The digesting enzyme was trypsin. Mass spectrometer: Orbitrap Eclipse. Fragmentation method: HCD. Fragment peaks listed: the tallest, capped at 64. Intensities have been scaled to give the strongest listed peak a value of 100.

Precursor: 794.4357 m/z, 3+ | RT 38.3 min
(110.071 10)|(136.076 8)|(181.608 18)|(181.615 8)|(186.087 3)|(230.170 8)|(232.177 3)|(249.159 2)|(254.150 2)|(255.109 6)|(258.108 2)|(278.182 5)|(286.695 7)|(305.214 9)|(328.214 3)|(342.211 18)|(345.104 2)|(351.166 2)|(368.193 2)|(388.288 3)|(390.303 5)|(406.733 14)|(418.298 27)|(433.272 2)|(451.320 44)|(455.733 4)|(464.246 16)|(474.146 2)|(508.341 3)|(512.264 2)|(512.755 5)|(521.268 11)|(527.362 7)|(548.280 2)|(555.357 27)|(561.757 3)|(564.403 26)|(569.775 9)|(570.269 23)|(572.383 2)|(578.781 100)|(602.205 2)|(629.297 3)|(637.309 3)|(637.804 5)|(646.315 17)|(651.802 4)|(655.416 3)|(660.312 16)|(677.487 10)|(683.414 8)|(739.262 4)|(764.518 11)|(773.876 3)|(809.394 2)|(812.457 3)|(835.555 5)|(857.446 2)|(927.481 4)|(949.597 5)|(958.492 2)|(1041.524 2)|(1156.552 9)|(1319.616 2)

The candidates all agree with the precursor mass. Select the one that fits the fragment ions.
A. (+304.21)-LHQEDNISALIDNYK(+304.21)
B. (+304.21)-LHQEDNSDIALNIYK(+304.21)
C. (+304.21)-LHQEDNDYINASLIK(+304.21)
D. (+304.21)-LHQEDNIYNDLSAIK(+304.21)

Candidate C: (+304.21)-LHQEDNDYINASLIK(+304.21).

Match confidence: very strong
Labelled peaks: 110.071 [imm. H], 136.076 [imm. Y], 186.087 [int NA], 258.108 [int QE], 278.182 [b_2²⁺], 305.214 [whole tag], 342.211 [b_3²⁺], 345.104 [int DND], 390.303 [a_1], 406.733 [b_4²⁺], 418.298 [b_1], 451.320 [y_1], 455.733 [b_5-NH3²⁺], 464.246 [b_5²⁺], 474.146 [int EDND], 512.264 [b_6-H2O²⁺], 512.755 [b_6-NH3²⁺], 521.268 [b_6²⁺], 527.362 [a_2], 555.357 [b_2], 564.403 [y_2], 569.775 [b_7-H2O²⁺], 570.269 [b_7-NH3²⁺], 578.781 [b_7²⁺], 651.802 [b_8-NH3²⁺], 655.416 [a_3], 660.312 [b_8²⁺], 677.487 [y_3], 683.414 [b_3], 764.518 [y_4], 773.876 [b_10²⁺], 809.394 [b_11²⁺], 812.457 [b_4], 835.555 [y_5], 927.481 [b_5], 949.597 [y_6], 1041.524 [b_6], 1156.552 [b_7], 1319.616 [b_8]